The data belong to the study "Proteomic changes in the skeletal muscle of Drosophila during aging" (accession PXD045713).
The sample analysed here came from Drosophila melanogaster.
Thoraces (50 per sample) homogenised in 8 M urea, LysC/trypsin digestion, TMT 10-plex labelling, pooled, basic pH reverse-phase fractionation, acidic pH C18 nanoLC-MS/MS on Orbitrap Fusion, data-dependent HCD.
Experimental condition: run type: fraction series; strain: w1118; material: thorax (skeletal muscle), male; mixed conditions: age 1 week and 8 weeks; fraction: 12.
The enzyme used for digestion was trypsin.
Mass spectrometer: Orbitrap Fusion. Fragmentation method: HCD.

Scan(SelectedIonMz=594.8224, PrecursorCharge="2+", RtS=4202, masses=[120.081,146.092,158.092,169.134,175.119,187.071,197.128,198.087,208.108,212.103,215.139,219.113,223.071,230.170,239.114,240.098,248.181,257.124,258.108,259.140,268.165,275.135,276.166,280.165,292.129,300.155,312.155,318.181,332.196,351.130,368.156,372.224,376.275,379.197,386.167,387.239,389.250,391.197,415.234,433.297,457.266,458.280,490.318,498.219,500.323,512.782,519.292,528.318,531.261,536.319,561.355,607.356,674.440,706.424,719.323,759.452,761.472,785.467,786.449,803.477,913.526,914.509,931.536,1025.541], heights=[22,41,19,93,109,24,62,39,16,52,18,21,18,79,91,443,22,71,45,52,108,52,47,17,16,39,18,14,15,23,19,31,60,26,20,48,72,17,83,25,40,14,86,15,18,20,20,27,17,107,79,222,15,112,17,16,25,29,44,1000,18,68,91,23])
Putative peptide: (ac)-SQQPVAFLTR
Assignment confidence: very strong
Formula: C53H85N15O16; Monoisotopic mass: 1187.6299 Da; Error: +0.3 ppm; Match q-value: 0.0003; Source protein: 6-pyruvoyl tetrahydrobiopterin synthase (pr, P48611); Residues: 2-11; Observed mass: 1187.630 Da
Labelled peaks: 120.081 is imm(F); 158.092 is y(1)-17; 169.134 is internal-PV-28; 175.119 is y(1); 197.128 is internal-PV; 215.139 is internal-LT; 219.113 is internal-AF; 240.098 is b(2)-18; 257.124 is internal-QQ; 258.108 is b(2); 259.140 is y(2)-17; 268.165 is internal-PVA; 276.166 is y(2); 318.181 is internal-VAF; 332.196 is internal-AFL; 368.156 is b(3)-18; 372.224 is y(3)-17; 386.167 is b(3); 389.250 is y(3); 415.234 is internal-PVAF; 457.266 is y(8)-18^2; 519.292 is y(4)-17; 528.318 is internal-PVAFL; 536.319 is y(4); 607.356 is y(5); 706.424 is y(6); 785.467 is y(7)-18; 786.449 is y(7)-17; 803.477 is y(7); 913.526 is y(8)-18; 914.509 is y(8)-17; 931.536 is y(8)